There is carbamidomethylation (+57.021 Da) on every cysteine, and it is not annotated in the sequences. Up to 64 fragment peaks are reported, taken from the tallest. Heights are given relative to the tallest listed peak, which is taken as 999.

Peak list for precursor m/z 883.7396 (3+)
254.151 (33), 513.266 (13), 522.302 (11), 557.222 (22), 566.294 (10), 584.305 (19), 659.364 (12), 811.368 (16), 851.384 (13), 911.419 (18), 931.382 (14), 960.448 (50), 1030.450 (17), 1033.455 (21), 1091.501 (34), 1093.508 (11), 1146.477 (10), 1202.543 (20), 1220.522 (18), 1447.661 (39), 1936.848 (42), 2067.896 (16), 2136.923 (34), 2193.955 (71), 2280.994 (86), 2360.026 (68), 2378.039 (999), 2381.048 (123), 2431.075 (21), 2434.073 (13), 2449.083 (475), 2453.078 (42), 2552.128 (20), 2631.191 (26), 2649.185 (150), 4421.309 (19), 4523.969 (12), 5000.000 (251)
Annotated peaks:
* 254.151 = b3-H2O
* 513.266 = b6
* 522.302 = y4
* 557.222 = PSGAED internal
* 566.294 = b7-H2O
* 584.305 = b7
* 659.364 = y5
* 911.419 = y15²⁺
* 960.448 = y8
* 1033.455 = y17²⁺
* 1091.501 = y9
* 1202.543 = b12
* 1220.522 = y10
* 1447.661 = y12
* 1936.848 = y16
* 2136.923 = y18
* 2193.955 = y19
* 2280.994 = y20
* 2360.026 = y21-H2O
* 2378.039 = y21
* 2431.075 = y22-H2O
* 2449.083 = y22
* 2649.185 = precursor
Best match: VTAPSGAEDTCIVQEMGDEHYAIR 99%
Modifications: only the fixed ones; Intensity explained: 79%; Bonds covered: 14 of 23; Residues the ladder does not order: V1-T2, T10-I12, V13-Q14, G17-E19, Y21-R24

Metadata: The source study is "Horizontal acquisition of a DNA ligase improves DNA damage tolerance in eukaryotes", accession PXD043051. Sample organism: Adineta vaga. Experimental condition: material: whole animal soluble protein extract. Proteins were subjected to digestion with trypsin. The instrument used was timsTOF Pro.